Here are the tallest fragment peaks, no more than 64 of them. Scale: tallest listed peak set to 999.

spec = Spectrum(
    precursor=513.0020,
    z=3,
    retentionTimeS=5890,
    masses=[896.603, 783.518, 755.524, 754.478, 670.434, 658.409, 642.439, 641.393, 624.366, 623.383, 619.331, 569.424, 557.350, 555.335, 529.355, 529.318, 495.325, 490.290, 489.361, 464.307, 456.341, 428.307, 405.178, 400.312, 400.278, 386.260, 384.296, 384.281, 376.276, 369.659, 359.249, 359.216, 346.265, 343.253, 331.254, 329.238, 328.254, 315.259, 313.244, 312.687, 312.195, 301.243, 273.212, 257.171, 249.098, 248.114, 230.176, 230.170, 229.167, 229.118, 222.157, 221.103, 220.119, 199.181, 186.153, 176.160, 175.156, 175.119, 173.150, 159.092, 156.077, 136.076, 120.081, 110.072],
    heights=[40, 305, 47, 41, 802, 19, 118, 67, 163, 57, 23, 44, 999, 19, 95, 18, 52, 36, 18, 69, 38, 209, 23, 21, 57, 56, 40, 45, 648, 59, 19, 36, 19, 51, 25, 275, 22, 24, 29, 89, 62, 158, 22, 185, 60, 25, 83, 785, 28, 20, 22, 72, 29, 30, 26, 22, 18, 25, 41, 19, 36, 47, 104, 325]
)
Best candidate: [TMT6plex]-VVELLLQHK[TMT6plex] - 99%
Formula: C66[13C]8H127N15[15N]2O17
Precursor error: +2.4 ppm
Stretches of unproven order: none
Annotated peaks:
imm. H 110.072
int. VE 229.118
tag ion 230.170
y2(2+) 257.171
a1 301.243
y3-NH3(2+) 312.687
b1 329.238
y1-NH3 359.249
y1 376.276
a2 400.312
b2 428.307
y2-H2O 495.325
a3 529.355
b3 557.350
y3-H2O 623.383
y3-NH3 624.366
y3 641.393
a4 642.439
b4 670.434
y4 754.478
a5 755.524
b5 783.518
b6 896.603

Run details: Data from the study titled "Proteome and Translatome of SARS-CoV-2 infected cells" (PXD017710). organism=Homo sapiens. Sample details: run type: fraction series; material: cells; fraction: 7. Peptides were produced with trypsin as the protease. Instrument and fragmentation method: Q Exactive HF, HCD.